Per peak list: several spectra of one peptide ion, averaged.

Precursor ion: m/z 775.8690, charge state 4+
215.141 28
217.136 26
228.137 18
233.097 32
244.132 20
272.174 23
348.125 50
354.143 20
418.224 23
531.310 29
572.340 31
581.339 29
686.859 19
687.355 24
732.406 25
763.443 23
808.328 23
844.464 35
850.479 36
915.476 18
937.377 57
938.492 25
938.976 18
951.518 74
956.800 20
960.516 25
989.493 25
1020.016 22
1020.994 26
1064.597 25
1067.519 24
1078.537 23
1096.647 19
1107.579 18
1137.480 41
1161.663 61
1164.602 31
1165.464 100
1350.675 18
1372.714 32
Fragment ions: 418.224 [y3]; 531.310 [y4]; 1372.714 [y11]; 686.859 [y11^2]; 1020.994 [y16^2]; 956.800 [y24^3]; 233.097 [b2]; 348.125 [b3]; 687.355 [y11^2 M+1]
Plausible peptides:
- TMDIGGDKELPYM[Oxidation]NFPKEENPFLGWR | 60%

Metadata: Sample origin: Escherichia coli. Fragmented using HCD.